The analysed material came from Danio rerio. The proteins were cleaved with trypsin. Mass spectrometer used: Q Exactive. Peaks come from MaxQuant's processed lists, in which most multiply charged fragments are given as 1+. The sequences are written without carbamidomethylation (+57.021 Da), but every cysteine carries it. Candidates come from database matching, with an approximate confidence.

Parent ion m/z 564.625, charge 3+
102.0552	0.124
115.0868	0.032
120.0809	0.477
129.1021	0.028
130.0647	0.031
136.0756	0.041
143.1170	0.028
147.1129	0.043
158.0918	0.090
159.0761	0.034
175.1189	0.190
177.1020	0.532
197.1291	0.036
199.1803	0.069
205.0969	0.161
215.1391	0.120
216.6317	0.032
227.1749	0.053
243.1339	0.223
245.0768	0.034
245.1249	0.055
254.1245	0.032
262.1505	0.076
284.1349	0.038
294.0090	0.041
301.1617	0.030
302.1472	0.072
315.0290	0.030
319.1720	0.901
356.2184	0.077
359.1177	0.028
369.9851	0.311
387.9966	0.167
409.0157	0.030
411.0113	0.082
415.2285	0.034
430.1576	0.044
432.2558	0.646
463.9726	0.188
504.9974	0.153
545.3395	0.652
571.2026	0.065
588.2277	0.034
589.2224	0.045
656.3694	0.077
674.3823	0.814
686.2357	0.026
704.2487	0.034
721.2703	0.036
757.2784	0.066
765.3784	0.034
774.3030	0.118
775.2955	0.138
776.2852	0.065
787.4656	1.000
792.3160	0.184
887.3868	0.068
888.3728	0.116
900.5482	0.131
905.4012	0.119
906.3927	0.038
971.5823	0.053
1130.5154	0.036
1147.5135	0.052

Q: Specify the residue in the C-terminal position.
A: That is arginine (R).

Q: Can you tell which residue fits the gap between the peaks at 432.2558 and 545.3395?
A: The separation is 113.0837, consistent with leucine or isoleucine (L/I) at residue mass 113.0841.

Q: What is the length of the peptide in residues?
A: It contains 16 residues.

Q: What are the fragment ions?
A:
m/z 175.1189: y1 +R
m/z 262.1505: y2 +S
m/z 319.1720: y3 +G
m/z 432.2558: y4 +L
m/z 216.6317: y4²⁺
m/z 545.3395: y5 +L
m/z 674.3823: y6 +E
m/z 787.4656: y7 +I
m/z 900.5482: y8 +I
m/z 971.5823: y9 +A
m/z 205.0969: b2 +GF
m/z 792.3160: b8
m/z 905.4012: b9 +I
m/z 158.0918: y1-NH3
m/z 245.1249: y2-NH3
m/z 301.1617: y3-H2O
m/z 302.1472: y3-NH3
m/z 415.2285: y4-NH3
m/z 656.3694: y6-H2O
m/z 589.2224: b6-H2O
m/z 704.2487: b7-NH3
m/z 774.3030: b8-H2O
m/z 775.2955: b8-NH3
m/z 887.3868: b9-H2O
m/z 888.3728: b9-NH3
m/z 177.1020: a2
m/z 159.0761: internal-GT
m/z 199.1803: internal-II-CO
m/z 215.1391: internal-IE-CO
m/z 227.1749: internal-II
m/z 243.1339: internal-IE
m/z 245.0768: internal-DE
m/z 356.2184: internal-IIE
m/z 359.1177: internal-DEN
m/z 430.1576: internal-DENA
m/z 102.0552: imm E
m/z 120.0809: imm F

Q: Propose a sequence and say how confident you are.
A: {"GFGTDENAIIELLGSR": "secure, 99%"}

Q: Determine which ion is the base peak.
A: The annotation at m/z 787.4656 is y7, which stands for the last 7 residues (IELLGSR), charge 1+.

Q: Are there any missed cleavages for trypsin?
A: No missed sites.

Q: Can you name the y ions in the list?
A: y1, y2, y3, y4, y5, y6, y7, y8 and y9.